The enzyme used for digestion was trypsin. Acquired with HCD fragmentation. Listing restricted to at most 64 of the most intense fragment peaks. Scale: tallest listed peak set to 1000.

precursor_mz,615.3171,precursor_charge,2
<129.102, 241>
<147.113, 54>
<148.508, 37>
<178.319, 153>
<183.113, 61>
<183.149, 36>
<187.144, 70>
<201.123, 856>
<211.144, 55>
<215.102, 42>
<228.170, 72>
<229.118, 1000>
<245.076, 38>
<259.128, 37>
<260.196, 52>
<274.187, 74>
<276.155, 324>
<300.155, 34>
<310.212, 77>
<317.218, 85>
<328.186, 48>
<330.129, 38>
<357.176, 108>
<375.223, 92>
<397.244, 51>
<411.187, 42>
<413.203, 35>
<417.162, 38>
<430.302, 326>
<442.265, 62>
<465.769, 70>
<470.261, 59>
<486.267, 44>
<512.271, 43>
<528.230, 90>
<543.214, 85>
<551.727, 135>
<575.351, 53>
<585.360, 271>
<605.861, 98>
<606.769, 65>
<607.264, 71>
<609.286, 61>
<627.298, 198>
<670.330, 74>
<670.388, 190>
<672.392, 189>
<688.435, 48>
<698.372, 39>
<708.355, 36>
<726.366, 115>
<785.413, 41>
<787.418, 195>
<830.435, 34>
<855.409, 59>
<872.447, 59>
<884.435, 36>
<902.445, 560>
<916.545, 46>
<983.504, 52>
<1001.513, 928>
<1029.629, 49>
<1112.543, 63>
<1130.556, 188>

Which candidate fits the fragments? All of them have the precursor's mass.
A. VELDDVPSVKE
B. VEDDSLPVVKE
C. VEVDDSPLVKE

Result: C, VEVDDSPLVKE.

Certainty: 0.99
Fragment matches:
276.155: y2 +KE
375.223: y3 +V
585.360: y5 +PL
672.392: y6 +S
787.418: y7 +D
902.445: y8 +D
1001.513: y9 +V
1130.556: y10 +E
229.118: b2 +VE
328.186: b3 +V
855.409: b8
259.128: y2-NH3
884.435: y8-H2O
983.504: y9-H2O
1112.543: y10-H2O
201.123: a2
183.149: internal-PL-CO
211.144: internal-PL
215.102: internal-VD
228.170: internal-VK
310.212: internal-PLV
330.129: internal-VDD
397.244: internal-SPLV
413.203: internal-DSPL
417.162: internal-VDDS